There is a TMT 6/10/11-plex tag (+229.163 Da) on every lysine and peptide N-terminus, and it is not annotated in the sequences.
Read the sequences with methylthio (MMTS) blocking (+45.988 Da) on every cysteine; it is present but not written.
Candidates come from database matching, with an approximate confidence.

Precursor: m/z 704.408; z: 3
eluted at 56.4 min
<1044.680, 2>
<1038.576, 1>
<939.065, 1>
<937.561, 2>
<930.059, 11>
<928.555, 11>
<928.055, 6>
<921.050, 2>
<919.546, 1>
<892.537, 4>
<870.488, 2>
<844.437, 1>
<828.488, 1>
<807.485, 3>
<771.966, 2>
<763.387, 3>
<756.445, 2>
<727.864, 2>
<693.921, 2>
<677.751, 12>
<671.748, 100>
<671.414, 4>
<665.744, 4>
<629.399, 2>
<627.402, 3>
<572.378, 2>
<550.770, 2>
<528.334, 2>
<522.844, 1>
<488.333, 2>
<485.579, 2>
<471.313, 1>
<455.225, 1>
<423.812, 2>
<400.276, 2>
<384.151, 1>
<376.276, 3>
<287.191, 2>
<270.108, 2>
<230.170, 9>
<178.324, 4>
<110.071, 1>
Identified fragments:
230.170	whole tag
287.191	b1
376.276	y1
400.276	b2
423.812	y3^2
471.313	b3
488.333	y4^2
522.844	y5-98^2
528.334	b4
572.378	y6-98^2
627.402	b5
629.399	y7-98^2
671.748	prec-98^3
693.921	y8-98^2
756.445	b6
771.966	y10-98^2
807.485	y11-98^2
870.488	b7
1038.576	b9-98
1044.680	y5-98
Match: GLAGVENVS(+79.97)ELKK (99%)
Modified residues: phosphorylation on S9
Molecular formula: C82[13C]12H163N19[15N]3O29P
Calculated monoisotopic mass: 2110.2008 Da
Explained intensity: 65%
Precursor neutral mass: 2110.202 Da

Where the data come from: In terms of species, the sample is from Mus musculus. Sample details: strain: C57BL/6J; material: quadriceps muscle; extract: TiO2 phosphopeptide enrichment (acetyl-lysine flow-through); sex: male; mixed groups: young, aged, aged + Corylin, pooled reference. The peptides come from proteins digested with trypsin. Mass spectrometer: Orbitrap Fusion Lumos.